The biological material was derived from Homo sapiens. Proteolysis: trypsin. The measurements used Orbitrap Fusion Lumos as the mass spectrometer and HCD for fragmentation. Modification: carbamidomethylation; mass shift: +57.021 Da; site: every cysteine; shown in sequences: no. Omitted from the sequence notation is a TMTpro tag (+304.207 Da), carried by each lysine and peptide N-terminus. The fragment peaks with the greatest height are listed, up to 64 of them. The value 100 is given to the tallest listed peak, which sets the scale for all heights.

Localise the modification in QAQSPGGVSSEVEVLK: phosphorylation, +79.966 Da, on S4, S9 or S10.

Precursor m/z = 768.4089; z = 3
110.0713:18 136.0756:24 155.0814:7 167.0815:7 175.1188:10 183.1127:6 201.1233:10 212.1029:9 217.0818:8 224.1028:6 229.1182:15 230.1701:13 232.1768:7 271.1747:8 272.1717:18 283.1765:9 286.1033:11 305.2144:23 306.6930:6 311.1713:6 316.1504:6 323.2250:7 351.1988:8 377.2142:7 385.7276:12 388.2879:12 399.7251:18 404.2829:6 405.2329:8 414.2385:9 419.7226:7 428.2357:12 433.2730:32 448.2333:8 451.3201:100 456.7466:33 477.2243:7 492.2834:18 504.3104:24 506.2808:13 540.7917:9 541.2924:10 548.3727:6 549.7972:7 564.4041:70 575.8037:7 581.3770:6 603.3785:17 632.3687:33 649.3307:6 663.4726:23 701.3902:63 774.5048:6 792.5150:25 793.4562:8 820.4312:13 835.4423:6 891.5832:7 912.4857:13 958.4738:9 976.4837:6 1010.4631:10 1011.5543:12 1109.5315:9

S4 is the site: QAQS(ph)PGGVSSEVEVLK. It is S4, and not S9, that fits b7 at 1010.4631 and b8 at 1109.5315. A modification at S4 accounts for b7 at 1010.4631 and b8 at 1109.5315, whereas one at S10 does not.

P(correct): 0.99
Interpreted peaks: y1 = 451.32, y2 = 564.40, b4-H3PO4 = 701.39, b3 = 632.37, b1 = 433.27, y4 = 792.52, b2 = 504.31, y3 = 663.47, tag ion = 305.21, internal EV = 229.12, b7-H3PO4 = 912.49, b8-H3PO4 = 1011.55, internal EV-CO = 201.12, b7 = 1010.46, b8 = 1109.53, internal PGG = 212.10, internal SE = 217.08, y5 = 891.58, internal PG = 155.08, internal SEV = 316.15, internal PGGV = 311.17, y4-H2O = 774.50